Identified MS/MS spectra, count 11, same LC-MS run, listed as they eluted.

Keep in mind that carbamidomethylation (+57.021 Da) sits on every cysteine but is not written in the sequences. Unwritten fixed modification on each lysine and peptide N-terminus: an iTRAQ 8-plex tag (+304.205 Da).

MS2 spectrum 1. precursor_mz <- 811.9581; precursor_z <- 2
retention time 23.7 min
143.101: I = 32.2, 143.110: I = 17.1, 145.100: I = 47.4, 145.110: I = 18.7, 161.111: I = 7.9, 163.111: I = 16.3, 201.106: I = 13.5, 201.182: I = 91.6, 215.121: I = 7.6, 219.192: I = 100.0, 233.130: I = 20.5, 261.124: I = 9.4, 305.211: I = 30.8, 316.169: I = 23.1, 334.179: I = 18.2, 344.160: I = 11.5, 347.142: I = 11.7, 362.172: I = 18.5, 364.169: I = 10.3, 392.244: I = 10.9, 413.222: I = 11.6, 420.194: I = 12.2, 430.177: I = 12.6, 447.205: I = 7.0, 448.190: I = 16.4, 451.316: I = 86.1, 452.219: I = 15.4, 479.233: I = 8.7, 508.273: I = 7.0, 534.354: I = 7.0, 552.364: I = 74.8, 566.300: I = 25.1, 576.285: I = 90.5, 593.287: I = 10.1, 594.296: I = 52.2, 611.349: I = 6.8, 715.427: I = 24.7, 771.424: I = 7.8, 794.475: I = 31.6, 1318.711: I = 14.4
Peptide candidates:
  SLHEQICK | 90%
Modifications: only the fixed ones
Molecular formula: C56[13C]14H119N19[15N]2O20S
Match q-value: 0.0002
Protein match: Putative transport and Golgi organization protein 1 (C7M84_009288, A0A3R7QMM2)
Assigned peaks: 305.21 tag ion | 392.24 b1 | 451.32 y1 | 611.35 y2 | 771.42 b4

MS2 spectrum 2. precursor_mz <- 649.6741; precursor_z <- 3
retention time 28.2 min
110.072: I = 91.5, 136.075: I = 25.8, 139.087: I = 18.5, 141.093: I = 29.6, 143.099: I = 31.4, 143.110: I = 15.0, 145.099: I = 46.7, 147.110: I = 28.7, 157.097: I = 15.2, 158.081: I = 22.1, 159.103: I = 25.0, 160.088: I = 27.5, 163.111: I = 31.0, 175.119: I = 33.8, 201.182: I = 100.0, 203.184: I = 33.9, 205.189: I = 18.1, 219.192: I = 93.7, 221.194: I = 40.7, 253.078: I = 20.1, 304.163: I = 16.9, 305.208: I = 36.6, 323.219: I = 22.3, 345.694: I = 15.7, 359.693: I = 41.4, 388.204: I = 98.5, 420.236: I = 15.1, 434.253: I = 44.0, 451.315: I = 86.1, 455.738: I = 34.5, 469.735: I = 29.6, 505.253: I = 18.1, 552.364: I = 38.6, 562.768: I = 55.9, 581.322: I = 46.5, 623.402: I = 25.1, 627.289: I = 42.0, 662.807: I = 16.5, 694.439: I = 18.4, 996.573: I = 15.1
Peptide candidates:
  EFHGYADEAATK | 99%
Modifications: only the fixed ones
Molecular formula: C73[13C]14H131N21[15N]2O27
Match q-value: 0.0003
Protein match: Very long-chain fatty acid transport protein (C7M84_002054, A0A3R7N7D9)
Assigned peaks: 110.07 imm(H) | 136.08 imm(Y) | 359.69 b3²⁺ | 388.20 b4²⁺ | 434.25 b1 | 451.32 y1 | 469.74 b5²⁺ | 505.25 b6²⁺ | 552.36 y2 | 562.77 b7²⁺ | 581.32 b2 | 623.40 y3 | 627.29 b8²⁺ | 662.81 b9²⁺ | 694.44 y4

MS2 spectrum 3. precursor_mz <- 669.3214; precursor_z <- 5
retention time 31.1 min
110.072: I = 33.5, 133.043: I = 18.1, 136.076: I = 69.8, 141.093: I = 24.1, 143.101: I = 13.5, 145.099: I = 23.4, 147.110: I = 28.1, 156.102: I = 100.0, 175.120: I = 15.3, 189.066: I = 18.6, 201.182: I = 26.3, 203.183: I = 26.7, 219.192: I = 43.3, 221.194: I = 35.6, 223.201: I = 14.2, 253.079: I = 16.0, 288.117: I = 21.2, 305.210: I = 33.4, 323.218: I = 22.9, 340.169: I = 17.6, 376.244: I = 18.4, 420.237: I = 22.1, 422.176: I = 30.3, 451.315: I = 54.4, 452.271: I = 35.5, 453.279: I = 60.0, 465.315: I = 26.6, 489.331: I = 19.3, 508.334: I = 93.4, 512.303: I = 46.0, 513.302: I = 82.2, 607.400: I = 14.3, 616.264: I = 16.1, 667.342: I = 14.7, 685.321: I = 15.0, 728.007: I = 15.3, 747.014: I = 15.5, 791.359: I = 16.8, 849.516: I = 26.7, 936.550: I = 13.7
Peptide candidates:
  TNERDYIHFTQDDNQGCYSSVGK | 90%
Modifications: only the fixed ones
Molecular formula: C128[13C]14H216N40[15N]2O49S
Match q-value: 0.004
Protein match: Metalloendopeptidase (C7M84_021846, A0A423S926)
Assigned peaks: 110.07 imm(H) | 133.04 imm(C(cam)) | 136.08 imm(Y) | 305.21 tag ion | 451.32 y1 | 508.33 y2 | 667.34 b8²⁺ | 685.32 b14³⁺ | 728.01 b15³⁺ | 747.01 b16³⁺

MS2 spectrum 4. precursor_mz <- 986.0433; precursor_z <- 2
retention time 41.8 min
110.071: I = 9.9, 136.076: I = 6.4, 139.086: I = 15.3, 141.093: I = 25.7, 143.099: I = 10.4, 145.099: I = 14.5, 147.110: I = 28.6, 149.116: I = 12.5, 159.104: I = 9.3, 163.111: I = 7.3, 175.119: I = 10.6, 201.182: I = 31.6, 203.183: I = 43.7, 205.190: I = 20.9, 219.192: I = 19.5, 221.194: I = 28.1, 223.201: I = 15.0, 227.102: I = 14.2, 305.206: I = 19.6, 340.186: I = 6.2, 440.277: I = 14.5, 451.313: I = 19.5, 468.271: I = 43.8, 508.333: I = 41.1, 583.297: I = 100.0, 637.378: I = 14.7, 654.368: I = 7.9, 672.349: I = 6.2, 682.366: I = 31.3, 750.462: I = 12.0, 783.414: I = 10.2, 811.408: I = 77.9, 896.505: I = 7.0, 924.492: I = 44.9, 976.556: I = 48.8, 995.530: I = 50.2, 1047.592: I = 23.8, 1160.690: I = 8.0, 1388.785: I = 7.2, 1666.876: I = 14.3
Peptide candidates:
  YDVEIAPEIEGK | 99%
Modifications: only the fixed ones
Molecular formula: C75[13C]14H143N19[15N]2O28
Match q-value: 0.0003
Protein match: Uncharacterized protein (C7M84_002112, A0A423TRW1)
Assigned peaks: 136.08 imm(Y) | 227.10 internal-PE | 340.19 internal-PEI | 440.28 a1 | 451.31 y1 | 468.27 b1 | 508.33 y2 | 583.30 b2 | 637.38 y3 | 654.37 a3 | 682.37 b3 | 750.46 y4 | 783.41 a4 | 811.41 b4 | 924.49 b5 | 976.56 y6 | 995.53 b6 | 1047.59 y7 | 1388.79 y10

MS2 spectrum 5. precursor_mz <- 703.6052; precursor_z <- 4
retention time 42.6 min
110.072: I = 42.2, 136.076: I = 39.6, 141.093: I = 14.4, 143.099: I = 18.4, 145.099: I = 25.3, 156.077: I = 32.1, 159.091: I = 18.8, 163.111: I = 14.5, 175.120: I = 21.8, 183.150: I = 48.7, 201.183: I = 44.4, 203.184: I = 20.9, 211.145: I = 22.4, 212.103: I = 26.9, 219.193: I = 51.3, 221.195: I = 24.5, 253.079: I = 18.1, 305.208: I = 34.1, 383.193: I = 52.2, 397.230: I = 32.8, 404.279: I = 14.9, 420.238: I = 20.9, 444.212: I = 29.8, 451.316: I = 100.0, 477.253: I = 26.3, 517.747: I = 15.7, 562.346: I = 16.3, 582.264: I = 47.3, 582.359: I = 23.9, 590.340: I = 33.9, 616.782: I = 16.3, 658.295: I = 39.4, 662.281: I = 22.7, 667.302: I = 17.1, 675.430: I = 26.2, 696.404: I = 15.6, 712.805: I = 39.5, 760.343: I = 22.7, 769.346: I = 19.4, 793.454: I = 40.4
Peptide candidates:
  DGDSAHFECTLVPIGDPNMK | 99%
Modifications: only the fixed ones
Molecular formula: C107[13C]14H191N31[15N]2O39S2
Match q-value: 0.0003
Assigned peaks: 110.07 imm(H) | 183.15 internal-PI-CO | 211.15 internal-PI | 212.10 internal-PN | 383.19 internal-PIGD | 397.23 y4²⁺ | 420.24 b1 | 444.21 b6²⁺ | 451.32 y1 | 477.25 b2 | 517.75 b7²⁺ | 582.26 b8²⁺ | 582.36 y2 | 662.28 b9²⁺ | 696.40 y3 | 712.81 b10²⁺ | 760.34 b11-H2O²⁺ | 769.35 b11²⁺ | 793.45 y4

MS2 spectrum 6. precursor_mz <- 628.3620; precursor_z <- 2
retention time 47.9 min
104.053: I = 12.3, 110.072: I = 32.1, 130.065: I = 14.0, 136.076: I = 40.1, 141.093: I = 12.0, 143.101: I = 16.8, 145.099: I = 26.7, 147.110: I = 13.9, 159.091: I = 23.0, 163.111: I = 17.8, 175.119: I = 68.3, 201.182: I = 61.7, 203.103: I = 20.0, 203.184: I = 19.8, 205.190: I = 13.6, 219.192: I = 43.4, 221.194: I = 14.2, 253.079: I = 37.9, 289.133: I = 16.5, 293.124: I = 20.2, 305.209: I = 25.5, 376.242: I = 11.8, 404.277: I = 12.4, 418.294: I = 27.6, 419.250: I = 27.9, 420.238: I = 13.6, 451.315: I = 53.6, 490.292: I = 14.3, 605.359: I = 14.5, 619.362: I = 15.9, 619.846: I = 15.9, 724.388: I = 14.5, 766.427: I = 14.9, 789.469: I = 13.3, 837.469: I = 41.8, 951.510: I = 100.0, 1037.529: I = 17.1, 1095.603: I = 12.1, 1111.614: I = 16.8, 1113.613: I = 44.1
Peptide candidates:
  NAFSLIMR | 99%
Modifications: only the fixed ones
Molecular formula: C49[13C]7H94N15[15N]O14S
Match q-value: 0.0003
Protein match: Choline transporter-like protein (C7M84_024381, A0A3R7PD71)
Assigned peaks: 104.05 imm(M) | 175.12 y1 | 289.13 y2-NH3 | 419.25 b1 | 490.29 b2 | 619.36 y5 | 619.85 p-NH3²⁺ | 724.39 b4 | 766.43 y6 | 837.47 b5

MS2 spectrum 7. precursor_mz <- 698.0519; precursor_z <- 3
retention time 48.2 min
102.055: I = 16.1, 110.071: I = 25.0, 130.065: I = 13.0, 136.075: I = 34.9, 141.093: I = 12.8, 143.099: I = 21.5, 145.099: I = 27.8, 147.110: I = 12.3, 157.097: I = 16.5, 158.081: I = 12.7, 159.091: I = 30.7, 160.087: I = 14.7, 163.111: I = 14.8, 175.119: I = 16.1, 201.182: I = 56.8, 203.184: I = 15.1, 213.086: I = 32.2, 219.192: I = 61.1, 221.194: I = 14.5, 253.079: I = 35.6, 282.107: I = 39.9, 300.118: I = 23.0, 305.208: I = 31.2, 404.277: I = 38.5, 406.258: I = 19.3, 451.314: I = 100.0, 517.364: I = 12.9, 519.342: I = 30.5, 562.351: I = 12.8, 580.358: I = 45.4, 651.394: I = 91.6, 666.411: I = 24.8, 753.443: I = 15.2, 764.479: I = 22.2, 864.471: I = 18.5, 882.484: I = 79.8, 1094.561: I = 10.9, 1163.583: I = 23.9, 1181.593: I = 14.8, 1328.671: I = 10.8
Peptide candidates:
  TIFSEPDSFIAEK | 99%
Modifications: only the fixed ones
Molecular formula: C82[13C]14H150N20[15N]2O29
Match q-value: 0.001
Assigned peaks: 102.06 imm(E) | 213.09 internal-PD | 282.11 internal-PDS-H2O | 300.12 internal-PDS | 406.26 b1 | 451.31 y1 | 519.34 b2 | 562.35 y2-H2O | 580.36 y2 | 651.39 y3 | 666.41 b3 | 753.44 b4 | 764.48 y4 | 864.47 b5-H2O | 882.48 b5 | 1094.56 b7 | 1163.58 b8-H2O | 1181.59 b8 | 1328.67 b9

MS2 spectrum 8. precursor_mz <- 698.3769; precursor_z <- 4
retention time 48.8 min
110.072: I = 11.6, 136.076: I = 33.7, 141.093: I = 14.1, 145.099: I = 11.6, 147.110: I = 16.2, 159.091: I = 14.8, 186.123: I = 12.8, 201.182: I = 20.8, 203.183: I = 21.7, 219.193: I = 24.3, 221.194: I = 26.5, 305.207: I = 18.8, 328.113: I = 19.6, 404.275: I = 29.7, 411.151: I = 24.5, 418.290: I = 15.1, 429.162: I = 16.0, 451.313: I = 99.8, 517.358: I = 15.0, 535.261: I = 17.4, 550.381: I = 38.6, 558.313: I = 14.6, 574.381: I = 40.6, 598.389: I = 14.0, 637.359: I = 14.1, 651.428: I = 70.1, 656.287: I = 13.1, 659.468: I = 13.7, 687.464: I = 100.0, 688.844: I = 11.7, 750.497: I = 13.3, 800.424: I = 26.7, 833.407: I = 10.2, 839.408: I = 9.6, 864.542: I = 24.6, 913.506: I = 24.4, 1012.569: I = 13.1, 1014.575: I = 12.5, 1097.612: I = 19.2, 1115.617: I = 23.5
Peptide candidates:
  QFGYIVLTTSGGVMDHEEAK | 90%
Modifications: only the fixed ones
Molecular formula: C110[13C]14H196N30[15N]2O38S
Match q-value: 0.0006
Protein match: Ribosomal protein S24 (C7M84_020799, A0A423SB40)
Assigned peaks: 110.07 imm(H) | 136.08 imm(Y) | 451.31 y1 | 637.36 b3 | 688.84 y10²⁺ | 800.42 b4 | 833.41 y13²⁺ | 913.51 b5 | 1012.57 b6

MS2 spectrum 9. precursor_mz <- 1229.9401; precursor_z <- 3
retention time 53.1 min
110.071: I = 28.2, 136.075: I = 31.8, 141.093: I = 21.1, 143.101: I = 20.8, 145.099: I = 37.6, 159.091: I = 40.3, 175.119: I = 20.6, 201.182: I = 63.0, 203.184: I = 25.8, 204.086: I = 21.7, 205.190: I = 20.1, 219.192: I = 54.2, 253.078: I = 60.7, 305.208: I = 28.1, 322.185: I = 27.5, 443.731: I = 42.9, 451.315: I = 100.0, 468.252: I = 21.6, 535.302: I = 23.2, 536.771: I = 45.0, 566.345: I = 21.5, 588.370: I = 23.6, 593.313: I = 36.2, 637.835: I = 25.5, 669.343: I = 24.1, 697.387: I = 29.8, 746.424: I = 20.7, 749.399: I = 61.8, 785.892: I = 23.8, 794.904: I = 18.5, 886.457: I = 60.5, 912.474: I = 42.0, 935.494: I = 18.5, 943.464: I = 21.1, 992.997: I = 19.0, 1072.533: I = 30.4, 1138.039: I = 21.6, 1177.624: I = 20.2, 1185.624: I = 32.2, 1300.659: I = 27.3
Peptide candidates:
  TEVDHWLSTASGPLSCGGDISSTLSQMDK | 90%
Modifications: only the fixed ones
Molecular formula: C142[13C]14H251N41[15N]2O55S2
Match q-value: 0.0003
Protein match: Putative glutamyl-tRNA synthetase, cytoplasmic (C7M84_020511, A0A3R7P5C3)
Assigned peaks: 110.07 imm(H) | 159.09 imm(W) | 443.73 b5²⁺ | 451.32 y1 | 535.30 b2 | 536.77 b6²⁺ | 566.35 y2 | 593.31 b7²⁺ | 697.39 y3 | 749.40 b4 | 785.89 b12-H2O²⁺ | 794.90 b12²⁺ | 886.46 b5 | 912.47 y5 | 993.00 y16-H2O²⁺ | 1072.53 b6 | 1138.04 b19²⁺ | 1185.62 b7 | 1300.66 y9

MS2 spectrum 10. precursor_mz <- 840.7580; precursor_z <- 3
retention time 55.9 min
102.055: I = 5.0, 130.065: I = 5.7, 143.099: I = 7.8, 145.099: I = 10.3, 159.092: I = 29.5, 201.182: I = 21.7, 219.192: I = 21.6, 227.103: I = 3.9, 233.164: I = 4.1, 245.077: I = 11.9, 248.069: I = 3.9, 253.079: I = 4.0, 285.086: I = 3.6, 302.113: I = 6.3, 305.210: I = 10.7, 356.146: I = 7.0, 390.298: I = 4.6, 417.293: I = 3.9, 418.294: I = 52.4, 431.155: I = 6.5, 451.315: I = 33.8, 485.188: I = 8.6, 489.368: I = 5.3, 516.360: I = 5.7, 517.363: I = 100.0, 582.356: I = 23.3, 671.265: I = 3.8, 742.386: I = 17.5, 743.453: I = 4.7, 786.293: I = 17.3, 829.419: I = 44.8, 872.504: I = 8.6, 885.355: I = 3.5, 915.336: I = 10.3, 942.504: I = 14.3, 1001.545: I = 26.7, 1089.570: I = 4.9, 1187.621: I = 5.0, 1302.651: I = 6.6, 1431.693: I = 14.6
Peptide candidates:
  IVPEEEWDEFLSCMK | 99%
Modifications: only the fixed ones
Molecular formula: C99[13C]14H174N24[15N]2O34S2
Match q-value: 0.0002
Protein match: tRNA (cytosine(34)-C(5))-methyltransferase (C7M84_023364, A0A3R7PE78)
Assigned peaks: 102.06 imm(E) | 159.09 imm(W) | 227.10 internal-PE | 245.08 internal-DE | 248.07 internal-SC | 302.11 internal-WD | 305.21 tag ion | 356.15 internal-PEE | 390.30 a1 | 418.29 b1 | 431.16 internal-EWD | 451.32 y1 | 485.19 internal-PEEE | 489.37 a2 | 517.36 b2 | 582.36 y2 | 671.27 internal-PEEEW | 742.39 y3 | 743.45 b4 | 786.29 internal-PEEEWD | 829.42 y4 | 872.50 b5 | 942.50 y5 | 1001.55 b6 | 1089.57 y6 | 1187.62 b7 | 1302.65 b8 | 1431.69 b9

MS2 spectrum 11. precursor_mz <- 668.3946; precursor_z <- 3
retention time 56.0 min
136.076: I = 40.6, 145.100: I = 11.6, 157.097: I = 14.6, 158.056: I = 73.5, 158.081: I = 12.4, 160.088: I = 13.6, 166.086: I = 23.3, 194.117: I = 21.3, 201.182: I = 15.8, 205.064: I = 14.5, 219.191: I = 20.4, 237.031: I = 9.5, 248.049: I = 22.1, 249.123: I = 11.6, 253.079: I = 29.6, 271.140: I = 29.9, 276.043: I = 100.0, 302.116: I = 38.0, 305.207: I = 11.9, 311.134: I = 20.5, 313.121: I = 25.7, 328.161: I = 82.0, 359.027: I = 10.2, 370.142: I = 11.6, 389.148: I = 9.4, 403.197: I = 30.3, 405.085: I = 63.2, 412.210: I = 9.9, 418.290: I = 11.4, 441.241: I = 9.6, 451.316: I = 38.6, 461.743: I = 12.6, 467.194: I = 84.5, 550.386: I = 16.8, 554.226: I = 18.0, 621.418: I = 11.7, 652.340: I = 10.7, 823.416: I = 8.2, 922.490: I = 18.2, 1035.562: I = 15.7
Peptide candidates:
  ELM[Oxidation]EVIYALAVK | 90%
Modifications: oxidation on M3
Molecular formula: C78[13C]14H155N19[15N]2O25S
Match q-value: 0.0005
Protein match: Leucine-rich PPR motif-containing protein, mitochondrial (C7M84_015486, A0A423SQJ1)
Assigned peaks: 136.08 imm(Y) | 451.32 y1 | 550.39 y2 | 621.42 y3 | 823.42 b4 | 922.49 b5 | 1035.56 b6

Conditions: Species: Penaeus vannamei. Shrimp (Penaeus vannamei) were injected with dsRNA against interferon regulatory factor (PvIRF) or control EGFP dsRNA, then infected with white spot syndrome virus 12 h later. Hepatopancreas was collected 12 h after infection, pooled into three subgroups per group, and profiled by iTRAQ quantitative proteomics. Hepatopancreas protein extraction, iTRAQ labelling of pooled subgroups (3 per group), LC-MS/MS on a Q Exactive HF. Conditions of this sample: material: hepatopancreas; treatment: white spot syndrome virus infection; time: 12 h post infection. The proteins had been digested by trypsin. For these measurements the instrument was Q Exactive HF.